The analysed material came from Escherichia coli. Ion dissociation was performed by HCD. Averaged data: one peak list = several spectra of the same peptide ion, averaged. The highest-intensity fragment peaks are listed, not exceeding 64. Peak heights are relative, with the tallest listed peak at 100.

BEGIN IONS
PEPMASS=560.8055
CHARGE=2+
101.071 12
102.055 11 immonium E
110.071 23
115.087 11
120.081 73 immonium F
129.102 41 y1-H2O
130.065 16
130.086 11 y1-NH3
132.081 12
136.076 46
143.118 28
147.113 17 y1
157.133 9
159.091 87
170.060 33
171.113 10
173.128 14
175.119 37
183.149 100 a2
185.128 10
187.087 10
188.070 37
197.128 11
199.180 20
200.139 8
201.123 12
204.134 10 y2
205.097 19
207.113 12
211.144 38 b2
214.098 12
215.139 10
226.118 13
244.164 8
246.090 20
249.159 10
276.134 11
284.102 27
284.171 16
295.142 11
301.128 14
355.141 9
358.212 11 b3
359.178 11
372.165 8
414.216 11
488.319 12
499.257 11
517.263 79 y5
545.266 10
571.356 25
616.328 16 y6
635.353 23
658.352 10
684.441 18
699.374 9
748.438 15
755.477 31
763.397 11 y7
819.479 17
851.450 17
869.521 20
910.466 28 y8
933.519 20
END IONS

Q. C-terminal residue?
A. K, that is, lysine.

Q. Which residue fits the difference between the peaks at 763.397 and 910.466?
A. Delta = 147.069; match: phenylalanine (F) (residue mass 147.068).

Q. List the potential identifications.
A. PIFFVPSEGK (99%)

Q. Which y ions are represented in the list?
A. y1, y2, y5, y6, y7 and y8.

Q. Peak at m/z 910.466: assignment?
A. The peak at m/z 910.466 belongs to y8, i.e. the last 8 residues (FFVPSEGK), charge 1+.

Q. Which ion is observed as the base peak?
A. m/z: 183.149 | Ion: a2 | Description: the first 2 residues (PI), charge 1+, minus CO

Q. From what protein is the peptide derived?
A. dITP/XTP pyrophosphatase (rdgB, P52061), residues 158 to 167.